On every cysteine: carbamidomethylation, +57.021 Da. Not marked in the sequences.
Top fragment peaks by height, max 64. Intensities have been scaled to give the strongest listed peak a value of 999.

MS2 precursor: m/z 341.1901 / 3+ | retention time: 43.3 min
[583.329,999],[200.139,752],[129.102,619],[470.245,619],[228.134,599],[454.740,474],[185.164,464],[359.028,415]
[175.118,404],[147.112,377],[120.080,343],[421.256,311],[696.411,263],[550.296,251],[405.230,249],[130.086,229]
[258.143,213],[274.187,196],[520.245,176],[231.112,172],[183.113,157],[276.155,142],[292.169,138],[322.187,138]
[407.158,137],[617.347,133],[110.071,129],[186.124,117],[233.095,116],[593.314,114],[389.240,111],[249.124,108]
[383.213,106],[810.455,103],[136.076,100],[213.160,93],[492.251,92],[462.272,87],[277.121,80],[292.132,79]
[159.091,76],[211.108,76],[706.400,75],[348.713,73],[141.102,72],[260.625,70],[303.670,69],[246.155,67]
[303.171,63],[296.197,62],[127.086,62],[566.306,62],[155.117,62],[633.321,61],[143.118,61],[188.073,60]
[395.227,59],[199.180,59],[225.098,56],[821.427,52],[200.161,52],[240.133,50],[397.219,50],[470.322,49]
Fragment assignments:
mz,ion
129.10,y1-H2O
130.09,y1-NH3
147.11,y1
249.12,a2
258.14,y2-H2O
260.63,b4²⁺
276.16,y2
277.12,b2
389.24,y3
454.74,y7²⁺
492.25,a4
520.25,b4
617.35,y5
633.32,b5
Sequences that fit:
- IM[Dioxidation]KDILEK (prob. 90%)
Modified residues: dioxidation on M2
Formula: C44H80N10O15S
Calculated monoisotopic mass: 1020.5525 Da
Cleavages seen: 7 of 7
Order not fixed by the main ion series: none

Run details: The specimen is from Cricetulus griseus. Sample details: strain: CHO-K1 (monoclonal antibody producing); material: cells; medium: SFM-II; treatment: temperature shift to 31 °C. Enzyme used for proteolysis: trypsin. Instrument = Orbitrap Eclipse; fragmentation = HCD.